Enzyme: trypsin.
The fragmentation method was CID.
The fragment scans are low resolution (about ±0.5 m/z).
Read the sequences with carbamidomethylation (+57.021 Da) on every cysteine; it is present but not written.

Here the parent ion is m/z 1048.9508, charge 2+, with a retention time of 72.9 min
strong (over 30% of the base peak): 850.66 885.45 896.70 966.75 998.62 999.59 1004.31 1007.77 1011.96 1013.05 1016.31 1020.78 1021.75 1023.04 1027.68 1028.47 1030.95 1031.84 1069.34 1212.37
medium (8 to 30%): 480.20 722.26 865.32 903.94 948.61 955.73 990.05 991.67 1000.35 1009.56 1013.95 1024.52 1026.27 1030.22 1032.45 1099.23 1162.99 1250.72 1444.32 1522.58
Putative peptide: CLSEYDMEAIYFDEGVR - highly likely, 90%
Elemental formula: C91H133N21O32S2
Calculated monoisotopic mass: 2095.8867 Da
Precursor error: +0.2 ppm
Backbone bonds with an ion: 5 of 16
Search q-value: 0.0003
Measured neutral mass: 2095.887 Da
Order taken from the database: C1-E8, D13-R17
Interpreted peaks:
- y6, 722.26
- y7, 885.45
- y8, 998.62
- y9, 1069.34
- b8, 1028.47
- b9, 1099.23
- b10, 1212.37
- b12, 1522.58